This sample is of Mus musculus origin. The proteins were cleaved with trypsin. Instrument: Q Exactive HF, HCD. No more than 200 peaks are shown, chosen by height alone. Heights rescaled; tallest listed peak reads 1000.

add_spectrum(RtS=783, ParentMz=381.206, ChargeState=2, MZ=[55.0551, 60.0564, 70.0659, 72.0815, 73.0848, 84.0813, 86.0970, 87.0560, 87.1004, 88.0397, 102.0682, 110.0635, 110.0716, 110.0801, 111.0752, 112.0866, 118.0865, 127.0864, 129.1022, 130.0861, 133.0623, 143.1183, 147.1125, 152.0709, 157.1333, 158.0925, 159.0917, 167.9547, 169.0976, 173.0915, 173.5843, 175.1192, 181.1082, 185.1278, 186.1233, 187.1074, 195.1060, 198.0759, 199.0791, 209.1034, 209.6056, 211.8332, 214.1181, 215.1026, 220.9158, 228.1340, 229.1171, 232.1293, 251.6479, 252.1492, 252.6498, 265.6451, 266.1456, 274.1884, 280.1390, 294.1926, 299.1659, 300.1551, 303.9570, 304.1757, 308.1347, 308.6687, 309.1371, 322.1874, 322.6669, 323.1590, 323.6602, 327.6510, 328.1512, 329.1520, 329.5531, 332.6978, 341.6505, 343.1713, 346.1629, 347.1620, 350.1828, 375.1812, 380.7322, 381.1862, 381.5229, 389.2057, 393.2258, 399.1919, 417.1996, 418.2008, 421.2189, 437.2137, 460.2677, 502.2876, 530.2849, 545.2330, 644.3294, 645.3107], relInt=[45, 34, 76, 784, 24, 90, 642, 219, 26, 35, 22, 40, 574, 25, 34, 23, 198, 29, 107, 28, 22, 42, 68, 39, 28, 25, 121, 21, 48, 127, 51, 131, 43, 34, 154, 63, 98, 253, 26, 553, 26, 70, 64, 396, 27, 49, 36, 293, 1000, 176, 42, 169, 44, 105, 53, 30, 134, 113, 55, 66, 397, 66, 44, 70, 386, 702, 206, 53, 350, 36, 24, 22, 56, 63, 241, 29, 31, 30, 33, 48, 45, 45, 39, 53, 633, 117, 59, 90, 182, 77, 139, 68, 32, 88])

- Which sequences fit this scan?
  HAHAINV
Probability: 0.98

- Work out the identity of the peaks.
  - imm V, 72.0815
- imm V iso1, 73.0848
- imm L/I, 86.0970
- imm N, 87.0560
- imm L/I iso1, 87.1004
- imm H, 110.0716
- imm H iso1, 111.0752
- y1, 118.0865
- AI-CO internal, 157.1333
- a2, 181.1082
- AI internal, 185.1278
- b2, 209.1034
- y2-H2O, 214.1181
- y2-NH3, 215.1026
- IN internal, 228.1340
- y2, 232.1293
- b5^2, 265.6451
- b5^2 iso1, 266.1456
- AHA internal, 280.1390
- HAI internal, 322.1874
- b6^2, 322.6669
- b3-H2O, 328.1512
- b3-H2O iso1, 329.1520
- b3, 346.1629
- a4, 389.2057
- AHAI internal, 393.2258
- b4-H2O, 399.1919
- b4, 417.1996
- b4 iso1, 418.2008
- a5, 502.2876
- b5, 530.2849
- b6, 644.3294

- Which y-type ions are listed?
  y1 and y2.